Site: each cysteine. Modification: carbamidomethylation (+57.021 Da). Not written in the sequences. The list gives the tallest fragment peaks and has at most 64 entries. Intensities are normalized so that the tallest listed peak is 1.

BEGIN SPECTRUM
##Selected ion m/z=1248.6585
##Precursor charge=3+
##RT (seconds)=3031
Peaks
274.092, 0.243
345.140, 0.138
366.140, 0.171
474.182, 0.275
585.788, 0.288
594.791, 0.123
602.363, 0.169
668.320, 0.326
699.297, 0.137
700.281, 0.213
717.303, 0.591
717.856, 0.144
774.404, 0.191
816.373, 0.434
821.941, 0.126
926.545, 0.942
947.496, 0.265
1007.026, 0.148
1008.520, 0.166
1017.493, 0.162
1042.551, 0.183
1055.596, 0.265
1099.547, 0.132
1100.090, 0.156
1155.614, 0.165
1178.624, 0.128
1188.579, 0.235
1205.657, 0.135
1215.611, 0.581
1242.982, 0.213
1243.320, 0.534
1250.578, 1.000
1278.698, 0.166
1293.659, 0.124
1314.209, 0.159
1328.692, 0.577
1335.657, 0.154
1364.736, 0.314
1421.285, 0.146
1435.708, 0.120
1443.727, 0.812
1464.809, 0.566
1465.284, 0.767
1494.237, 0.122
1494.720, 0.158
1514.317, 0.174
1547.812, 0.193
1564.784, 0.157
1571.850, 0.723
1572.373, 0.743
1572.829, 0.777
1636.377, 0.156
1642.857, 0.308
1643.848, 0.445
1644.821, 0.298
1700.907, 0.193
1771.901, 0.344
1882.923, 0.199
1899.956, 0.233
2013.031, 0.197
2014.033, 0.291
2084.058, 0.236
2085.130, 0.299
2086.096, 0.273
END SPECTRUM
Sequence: NTEEKDVSLTAFVLIALQEAKDICEPQVNSLLR
Certainty: 0.99
Competing matches: none
Precursor mass error: +2.3 ppm | Matched intensity: 66% | Bonds covered: 23 of 32 | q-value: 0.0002
Labelled peaks:
y5 602.363
y8 926.545
y9 1055.596
y10 1215.611
y11 1328.692
y12 1443.727
y13 1571.850
y14 1642.857
y14++ 821.941
y15 1771.901
y16 1899.956
y17 2013.031
y17++ 1007.026
y18 2084.058
y18++ 1042.551
y20++ 1155.614
y22++ 1278.698
y23++ 1314.209
y24++ 1364.736
y25++ 1421.285
y26++ 1464.809
y27++ 1514.317
b3 345.140
b4 474.182
b6 717.303
b7 816.373
b11 1188.579
b11++ 594.791
b12 1335.657
b12++ 668.320
b13++ 717.856
b14 1547.812
b14++ 774.404
y16-NH3 1882.923
b6-H2O 699.297
b6-NH3 700.281
b10-H2O 1099.547
b11-H2O++ 585.788
b15-NH3 1643.848
prec-NH3+++ 1242.982
prec-NH3+++ M+1 1243.320
y17 M+1 2014.033

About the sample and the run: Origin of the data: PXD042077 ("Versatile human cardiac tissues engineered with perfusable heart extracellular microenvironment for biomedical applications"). The origin of the sample is Sus scrofa domesticus. Experimental condition: material: decellularized heart extracellular matrix hydrogel. The digestion used trypsin. Instrument used: Q Exactive HF. Fragmentation used: HCD.